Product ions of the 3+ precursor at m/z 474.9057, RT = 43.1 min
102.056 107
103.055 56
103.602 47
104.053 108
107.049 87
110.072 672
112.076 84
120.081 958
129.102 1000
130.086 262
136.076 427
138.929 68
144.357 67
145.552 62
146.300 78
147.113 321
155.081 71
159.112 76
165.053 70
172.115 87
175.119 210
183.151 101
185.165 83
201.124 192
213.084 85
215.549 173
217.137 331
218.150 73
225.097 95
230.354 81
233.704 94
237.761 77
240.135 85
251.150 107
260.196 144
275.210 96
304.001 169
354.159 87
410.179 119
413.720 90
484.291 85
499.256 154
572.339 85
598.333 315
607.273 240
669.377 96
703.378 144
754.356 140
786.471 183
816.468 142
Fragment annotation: 102.06: immonium E, 110.07: immonium H, 120.08: immonium F, 129.10: y1-H2O, 130.09: y1-NH3, 136.08: immonium Y, 147.11: y1, 225.10: int. SH, 240.14: b2-H2O, 251.15: int. HL, 260.20: y2, 410.18: int. ANSH, 484.29: y4, 598.33: y5, 607.27: b5, 669.38: y6
Peptide: KEYADFANSHLK
Estimated confidence: 0.99
Mods: none; Elemental formula: C64H95N17O20; Monoisotopic mass: 1421.6939 Da; Error: +0.9 ppm; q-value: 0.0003; Source protein: DUF262 domain-containing protein (HCBAA847_0939, A0AAI8MIL9); Observed mass: 1421.695 Da; Residues the ladder does not order: K1-D5, S9-H10

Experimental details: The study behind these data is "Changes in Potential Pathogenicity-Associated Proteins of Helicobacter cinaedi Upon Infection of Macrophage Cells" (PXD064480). The analysed material came from Helicobacter cinaedi CCUG 18818 = ATCC BAA-847. Experimental condition: strain: ATCC BAA-847. Digestion enzyme: trypsin. Instrument: Q Exactive HF.